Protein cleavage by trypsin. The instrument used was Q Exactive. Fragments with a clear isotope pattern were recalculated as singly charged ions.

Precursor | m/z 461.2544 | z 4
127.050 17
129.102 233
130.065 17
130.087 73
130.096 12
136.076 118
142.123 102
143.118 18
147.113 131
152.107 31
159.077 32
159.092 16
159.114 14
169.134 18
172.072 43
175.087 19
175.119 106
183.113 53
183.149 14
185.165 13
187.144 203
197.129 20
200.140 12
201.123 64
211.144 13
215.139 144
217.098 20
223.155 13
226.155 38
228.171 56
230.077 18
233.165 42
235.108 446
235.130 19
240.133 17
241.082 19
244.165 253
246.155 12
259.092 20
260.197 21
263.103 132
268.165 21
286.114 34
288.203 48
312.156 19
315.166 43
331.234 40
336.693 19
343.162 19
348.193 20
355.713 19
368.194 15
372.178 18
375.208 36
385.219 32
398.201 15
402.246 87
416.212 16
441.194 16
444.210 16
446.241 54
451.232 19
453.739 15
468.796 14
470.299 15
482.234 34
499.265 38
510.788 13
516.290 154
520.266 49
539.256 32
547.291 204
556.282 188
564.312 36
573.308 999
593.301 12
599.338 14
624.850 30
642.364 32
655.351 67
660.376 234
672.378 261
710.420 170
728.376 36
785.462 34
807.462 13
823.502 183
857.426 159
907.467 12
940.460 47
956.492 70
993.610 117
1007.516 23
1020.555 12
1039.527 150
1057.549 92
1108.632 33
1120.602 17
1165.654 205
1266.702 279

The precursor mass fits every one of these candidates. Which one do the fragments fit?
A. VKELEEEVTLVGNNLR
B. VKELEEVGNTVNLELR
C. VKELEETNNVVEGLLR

Candidate A: VKELEEEVTLVGNNLR.

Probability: 99%
Labelled peaks: 573.308 = y5, 672.378 = y6, 556.282 = y5-NH3, 857.426 = b7, 516.290 = y4, 1039.527 = b9-H2O, 175.119 = y1, 1057.549 = b9, 402.246 = y3, 956.492 = b8, 655.351 = y6-NH3, 228.171 = b2, 520.266 = b9-H2O(2+), 288.203 = y2, 499.265 = y4-NH3, 728.376 = b6, 286.114 = int. GNN, 785.462 = y7, 385.219 = y3-NH3, 336.693 = y6(2+), 372.178 = int. ELE, 470.299 = b4, 599.338 = b5, 211.144 = b2-NH3